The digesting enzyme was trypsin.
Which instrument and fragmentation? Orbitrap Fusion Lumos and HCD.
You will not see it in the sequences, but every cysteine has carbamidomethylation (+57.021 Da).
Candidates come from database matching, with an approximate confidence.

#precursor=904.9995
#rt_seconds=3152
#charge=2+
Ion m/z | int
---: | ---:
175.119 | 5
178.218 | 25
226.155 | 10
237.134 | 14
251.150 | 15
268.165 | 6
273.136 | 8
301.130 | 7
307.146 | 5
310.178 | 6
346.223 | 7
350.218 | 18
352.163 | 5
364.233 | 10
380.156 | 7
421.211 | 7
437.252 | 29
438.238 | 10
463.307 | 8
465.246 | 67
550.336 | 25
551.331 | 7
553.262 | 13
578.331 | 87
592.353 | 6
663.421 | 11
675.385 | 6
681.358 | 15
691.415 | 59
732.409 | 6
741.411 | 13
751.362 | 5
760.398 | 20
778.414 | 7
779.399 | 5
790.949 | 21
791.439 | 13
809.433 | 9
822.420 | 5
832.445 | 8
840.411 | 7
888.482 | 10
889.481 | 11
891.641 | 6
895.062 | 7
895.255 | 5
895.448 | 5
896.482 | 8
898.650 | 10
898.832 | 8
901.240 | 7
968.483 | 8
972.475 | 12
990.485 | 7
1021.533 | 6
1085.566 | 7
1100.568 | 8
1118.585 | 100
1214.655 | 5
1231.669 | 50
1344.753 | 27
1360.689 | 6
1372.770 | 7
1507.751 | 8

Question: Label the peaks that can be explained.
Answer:
- y2 +YK, 310.178
- y3 +Q, 438.238
- y4 +D, 553.262
- y5 +K, 681.358
- y8 +DPK, 1021.533
- y9 +P, 1118.585
- y10 +L, 1231.669
- y11 +L, 1344.753
- y12++ +H, 741.411
- y13++ +V, 790.949
- b4, 465.246
- b5 +L, 578.331
- b6 +L, 691.415
- y3-NH3, 421.211
- y6-H2O, 791.439
- y7-NH3, 889.481
- y9-H2O, 1100.568
- y10-NH3, 1214.655
- y12-H2O++, 732.409
- a4, 437.252
- a5, 550.336
- a6, 663.421
- prec-NH3++, 896.482
- internal-PK, 226.155
- internal-VH, 237.134
- internal-HL, 251.150
- internal-VHL, 350.218
- internal-DVH, 352.163
- internal-HLL, 364.233
- internal-VHLL, 463.307
- internal-PKKDQY, 760.398

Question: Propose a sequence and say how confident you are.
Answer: IDVHLLPDPKKDQYK
Confidence: 99%